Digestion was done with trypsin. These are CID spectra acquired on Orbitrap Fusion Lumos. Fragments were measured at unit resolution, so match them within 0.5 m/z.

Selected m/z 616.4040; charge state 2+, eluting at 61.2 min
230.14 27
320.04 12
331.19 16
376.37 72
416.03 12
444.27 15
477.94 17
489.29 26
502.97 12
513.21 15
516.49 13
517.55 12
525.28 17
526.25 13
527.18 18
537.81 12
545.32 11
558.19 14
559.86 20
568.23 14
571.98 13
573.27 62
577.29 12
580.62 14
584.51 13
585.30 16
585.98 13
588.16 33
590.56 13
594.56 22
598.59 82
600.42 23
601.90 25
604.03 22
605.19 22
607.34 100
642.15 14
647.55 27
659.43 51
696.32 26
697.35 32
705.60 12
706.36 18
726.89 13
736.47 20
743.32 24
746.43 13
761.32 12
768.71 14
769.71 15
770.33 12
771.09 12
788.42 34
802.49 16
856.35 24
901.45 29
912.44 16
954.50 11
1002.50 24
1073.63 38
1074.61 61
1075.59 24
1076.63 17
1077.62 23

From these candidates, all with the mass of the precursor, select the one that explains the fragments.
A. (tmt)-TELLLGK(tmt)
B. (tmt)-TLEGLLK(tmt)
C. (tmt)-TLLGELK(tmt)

B, peptide (tmt)-TLEGLLK(tmt). Matched b and y fragment ions: 6 for A, 10 for B and 8 for C.

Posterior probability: 90%
Fragment ions:
precursor-H2O++: 607.34
y1+: 376.37
b3+: 573.27
y4+: 659.43
y5+: 788.42
y6+: 901.45
y2+: 489.29
b5+: 743.32
b1+: 331.19
y3-NH3+: 585.30
b2+: 444.27
a3+: 545.32